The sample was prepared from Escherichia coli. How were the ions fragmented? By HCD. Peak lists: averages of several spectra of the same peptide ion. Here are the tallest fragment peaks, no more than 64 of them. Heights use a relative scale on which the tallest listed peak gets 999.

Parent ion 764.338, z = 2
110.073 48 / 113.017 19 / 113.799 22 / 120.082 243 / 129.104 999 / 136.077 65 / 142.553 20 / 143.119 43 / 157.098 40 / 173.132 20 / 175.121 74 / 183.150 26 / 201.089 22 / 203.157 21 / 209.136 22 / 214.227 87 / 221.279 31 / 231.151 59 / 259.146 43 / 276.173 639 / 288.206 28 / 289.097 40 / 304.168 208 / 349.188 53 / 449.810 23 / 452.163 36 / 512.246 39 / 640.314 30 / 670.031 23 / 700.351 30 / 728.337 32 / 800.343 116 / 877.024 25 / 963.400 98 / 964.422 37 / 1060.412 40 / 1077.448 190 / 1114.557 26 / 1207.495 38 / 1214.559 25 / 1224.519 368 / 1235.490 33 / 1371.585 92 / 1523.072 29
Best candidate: (+57.02)-VFFNYC(+57.02)QYSSR [99%]
Mods: carbamidomethylation on the N-terminus and carbamidomethylation on C6 | Elemental formula: C69H94N18O20S | Monoisotopic mass: 1526.6612 Da | Share of listed intensity explained: 83% | Cleavages seen: 9 of 10 | Source protein: Uncharacterized oxidoreductase YgjR (ygjR, P42599) | Species: Escherichia coli | Order not fixed by the main ion series: none
Fragment matches: 175.121 [y1 +R]; 349.188 [y3 +SS]; 512.246 [y4 +Y]; 640.314 [y5 +Q]; 800.343 [y6 +C(+57.02)]; 963.400 [y7 +Y]; 1077.448 [y8 +N]; 1224.519 [y9 +F]; 1371.585 [y10 +F]; 157.098 [b1 +(+57.02)-V]; 304.168 [b2 +F]; 728.337 [b5 +FNY]; 1060.412 [y8-NH3]; 1207.495 [y9-NH3]; 129.104 [a1]; 276.173 [a2]; 700.351 [a5]; 289.097 [internal-C(+57.02)Q]; 452.163 [internal-YC(+57.02)Q]; 120.082 [imm F]; 136.077 [imm Y]